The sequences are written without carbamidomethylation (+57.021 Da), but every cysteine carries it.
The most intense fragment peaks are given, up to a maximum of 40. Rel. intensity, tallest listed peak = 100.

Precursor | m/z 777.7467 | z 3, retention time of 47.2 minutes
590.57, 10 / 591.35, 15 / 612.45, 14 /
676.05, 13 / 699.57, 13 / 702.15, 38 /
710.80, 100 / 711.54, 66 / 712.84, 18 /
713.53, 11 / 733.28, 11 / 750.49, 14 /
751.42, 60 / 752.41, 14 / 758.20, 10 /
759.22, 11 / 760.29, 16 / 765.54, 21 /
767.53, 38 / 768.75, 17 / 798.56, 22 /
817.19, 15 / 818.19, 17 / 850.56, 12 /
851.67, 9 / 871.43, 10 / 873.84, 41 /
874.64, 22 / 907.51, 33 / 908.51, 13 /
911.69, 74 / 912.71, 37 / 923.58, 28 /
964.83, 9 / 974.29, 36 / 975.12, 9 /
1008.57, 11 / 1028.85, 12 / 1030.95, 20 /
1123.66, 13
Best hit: GKVTIISVIPSIDTGVCDAQ[Deamidated]TR
Estimated probability: 0.90
Modified residues: deamidation on Q20 | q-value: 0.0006 | From protein: Thiol peroxidase (tpx, P80864) | Precursor neutral mass: 2330.218 Da
Fragment annotation: 591.35 y5, 612.45 b6, 699.57 b7, 710.80 y13^2+, 751.42 y6, 752.41 y6 13C, 767.53 y14^2+, 798.56 b8, 817.19 y15^2+, 850.56 y7, 907.51 y8, 908.51 y8 13C, 911.69 b9, 912.71 b9 13C, 1008.57 y9, 1028.85 b20^2+, 1123.66 y10

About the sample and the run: organism=Bacillus subtilis subsp. subtilis str. 168. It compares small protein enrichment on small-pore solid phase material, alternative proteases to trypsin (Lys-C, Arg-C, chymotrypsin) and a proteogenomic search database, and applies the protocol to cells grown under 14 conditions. Cleaved with trypsin. The fragmentation method was CID. Expect fragment mass errors of up to 0.5 m/z.